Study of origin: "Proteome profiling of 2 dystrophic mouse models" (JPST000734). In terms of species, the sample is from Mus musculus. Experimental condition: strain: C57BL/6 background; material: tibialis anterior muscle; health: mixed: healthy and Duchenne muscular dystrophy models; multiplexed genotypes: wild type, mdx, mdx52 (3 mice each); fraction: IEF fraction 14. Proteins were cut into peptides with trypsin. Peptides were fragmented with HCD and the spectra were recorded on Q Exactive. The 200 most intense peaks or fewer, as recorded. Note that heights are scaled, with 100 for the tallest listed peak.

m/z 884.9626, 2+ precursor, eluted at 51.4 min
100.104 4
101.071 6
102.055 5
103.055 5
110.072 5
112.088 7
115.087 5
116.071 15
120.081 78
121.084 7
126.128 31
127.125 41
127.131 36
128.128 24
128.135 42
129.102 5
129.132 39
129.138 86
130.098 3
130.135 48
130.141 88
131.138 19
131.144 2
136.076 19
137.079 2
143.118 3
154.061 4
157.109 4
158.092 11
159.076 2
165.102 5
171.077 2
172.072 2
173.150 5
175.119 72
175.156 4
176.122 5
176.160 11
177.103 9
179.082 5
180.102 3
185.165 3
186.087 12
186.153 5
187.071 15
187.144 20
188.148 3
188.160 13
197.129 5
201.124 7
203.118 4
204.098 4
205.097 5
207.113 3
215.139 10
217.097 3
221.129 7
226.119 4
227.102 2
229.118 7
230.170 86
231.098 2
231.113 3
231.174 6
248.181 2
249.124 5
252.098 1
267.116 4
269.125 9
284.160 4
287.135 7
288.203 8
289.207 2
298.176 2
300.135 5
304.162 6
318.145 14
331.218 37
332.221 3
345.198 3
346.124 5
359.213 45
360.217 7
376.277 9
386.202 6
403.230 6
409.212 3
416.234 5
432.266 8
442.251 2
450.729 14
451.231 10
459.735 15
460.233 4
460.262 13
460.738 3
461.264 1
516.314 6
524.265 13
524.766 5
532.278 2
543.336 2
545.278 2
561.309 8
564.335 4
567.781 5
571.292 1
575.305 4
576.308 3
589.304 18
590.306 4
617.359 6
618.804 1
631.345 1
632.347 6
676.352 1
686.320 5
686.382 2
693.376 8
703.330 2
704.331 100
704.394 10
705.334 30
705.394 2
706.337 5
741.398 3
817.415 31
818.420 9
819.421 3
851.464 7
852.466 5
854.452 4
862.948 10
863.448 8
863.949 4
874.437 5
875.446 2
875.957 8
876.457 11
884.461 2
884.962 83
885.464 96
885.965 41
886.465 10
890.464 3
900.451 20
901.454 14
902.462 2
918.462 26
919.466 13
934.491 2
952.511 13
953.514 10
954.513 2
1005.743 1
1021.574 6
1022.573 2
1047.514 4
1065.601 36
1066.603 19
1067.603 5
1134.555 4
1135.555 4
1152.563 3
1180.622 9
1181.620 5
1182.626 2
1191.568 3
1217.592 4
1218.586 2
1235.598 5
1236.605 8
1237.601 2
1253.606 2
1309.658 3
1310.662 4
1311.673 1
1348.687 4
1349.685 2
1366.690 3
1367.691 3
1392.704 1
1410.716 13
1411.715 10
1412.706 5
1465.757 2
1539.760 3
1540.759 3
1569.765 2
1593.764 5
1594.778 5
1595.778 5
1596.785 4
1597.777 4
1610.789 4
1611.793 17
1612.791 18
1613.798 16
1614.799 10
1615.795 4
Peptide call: (tmt)-ETEDITFSTLVER
Estimated confidence: secure, 99%
Could also be: -
PTMs: a TMT 6/10/11-plex tag on the N-terminus
Monoisotopic mass: 1767.9093 Da
Bonds covered: 12 of 12
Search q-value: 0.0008
Neutral mass: 1767.911 Da
Residues the ladder does not order: none
Peak assignments: 102.055 = imm. E, 112.088 = imm. R-NH3, 120.081 = imm. F, 121.084 = imm. F isotope, 126.128 = tag reporter, 127.125 = tag reporter, 127.131 = tag reporter, 128.128 = tag reporter, 128.135 = tag reporter, 129.132 = tag reporter, 129.138 = tag reporter, 130.135 = tag reporter, 130.141 = tag reporter, 131.138 = tag reporter, 131.144 = tag reporter, 157.109 = y1-H2O+, 158.092 = y1-NH3+, 175.119 = y1+, 176.122 = y1+ isotope, 187.144 = int IT-CO, 188.148 = int IT-CO isotope, 197.129 = int IT-H2O, 201.124 = int DI-CO, 215.139 = int IT, 221.129 = int TF-CO, 229.118 = int DI, 230.170 = cleaved tag, 231.098 = int TE, 231.113 = int TF-H2O, 231.174 = cleaved tag isotope, 249.124 = int TF, 287.135 = y2-NH3+, 304.162 = y2+, 331.218 = a1+, 332.221 = a1+ isotope, 346.124 = int TED, 359.213 = b1+, 360.217 = b1+ isotope, 386.202 = y3-NH3+, 403.230 = y3+, 432.266 = a2+, 442.251 = b2-H2O+, 460.262 = b2+, 461.264 = b2+ isotope, 516.314 = y4+, 561.309 = a3+, 571.292 = b3-H2O+, 589.304 = b3+, 590.306 = b3+ isotope, 617.359 = y5+, 686.320 = b4-H2O+, 686.382 = y6-H2O+, 704.331 = b4+, 704.394 = y6+, 705.334 = b4+ isotope, 705.394 = y6+ isotope, 706.337 = b4+ 2nd isotope, 817.415 = b5+, 818.420 = b5+ isotope, 819.421 = b5+ 2nd isotope, 851.464 = y7+, 852.466 = y7+ isotope, 875.957 = parent-H2O++, 876.457 = parent-NH3++, 884.962 = parent++, 885.464 = parent++ isotope, 885.965 = parent++ 2nd isotope, 886.465 = parent++ 3rd isotope, 890.464 = a6+, 900.451 = b6-H2O+, 901.454 = b6-H2O+ isotope, 902.462 = b6-H2O+ 2nd isotope, 918.462 = b6+, 919.466 = b6+ isotope, 952.511 = y8+, 953.514 = y8+ isotope, 954.513 = y8+ 2nd isotope, 1047.514 = b7-H2O+, 1065.601 = y9+, 1066.603 = y9+ isotope, 1067.603 = y9+ 2nd isotope, 1134.555 = b8-H2O+, 1135.555 = b8-H2O+ isotope, 1152.563 = b8+, 1180.622 = y10+, 1181.620 = y10+ isotope, 1182.626 = y10+ 2nd isotope, 1235.598 = b9-H2O+, 1236.605 = b9-H2O+ isotope, 1237.601 = b9-H2O+ 2nd isotope, 1253.606 = b9+, 1309.658 = y11+, 1310.662 = y11+ isotope, 1311.673 = y11+ 2nd isotope, 1348.687 = b10-H2O+, 1349.685 = b10-H2O+ isotope, 1366.690 = b10+, 1367.691 = b10+ isotope, 1392.704 = y12-H2O+, 1410.716 = y12+, 1411.715 = y12+ isotope, 1412.706 = y12+ 2nd isotope, 1465.757 = b11+